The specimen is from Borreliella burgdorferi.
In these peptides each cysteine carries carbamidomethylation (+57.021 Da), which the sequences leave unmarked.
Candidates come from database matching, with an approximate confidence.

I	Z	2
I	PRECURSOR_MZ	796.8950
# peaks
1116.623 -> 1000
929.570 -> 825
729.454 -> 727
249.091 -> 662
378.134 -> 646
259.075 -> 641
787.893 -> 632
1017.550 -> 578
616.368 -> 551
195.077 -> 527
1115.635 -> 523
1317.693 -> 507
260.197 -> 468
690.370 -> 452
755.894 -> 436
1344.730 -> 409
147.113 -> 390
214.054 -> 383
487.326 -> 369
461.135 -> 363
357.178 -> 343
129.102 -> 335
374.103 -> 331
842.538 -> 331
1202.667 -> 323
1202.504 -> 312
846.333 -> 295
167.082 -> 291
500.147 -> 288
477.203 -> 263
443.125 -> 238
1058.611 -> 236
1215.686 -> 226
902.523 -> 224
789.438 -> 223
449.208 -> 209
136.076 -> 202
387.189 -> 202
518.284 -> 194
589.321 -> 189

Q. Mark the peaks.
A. 129.102 is y1-H2O, 147.113 is y1, 259.075 is b2-NH3, 260.197 is y2, 357.178 is internal IEN, 374.103 is b3-NH3, 387.189 is internal GESI, 461.135 is b4-NH3, 487.326 is y4, 616.368 is y5, 729.454 is y6, 787.893 is precursor-H2O++, 842.538 is y7, 846.333 is b8-H2O, 929.570 is y8, 1058.611 is y9, 1115.635 is y10, 1202.504 is b11-H2O, 1202.667 is y11, 1317.693 is y12

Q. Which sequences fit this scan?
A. QM[Oxidation]DSGESIIENILK
Estimated confidence: confident
Also possible: none close

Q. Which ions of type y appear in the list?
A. y1, y2, y4, y5, y6, y7, y8, y9, y10, y11 and y12.

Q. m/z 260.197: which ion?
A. m/z 260.197 corresponds to y2, i.e. the last 2 residues (LK), charge 1+.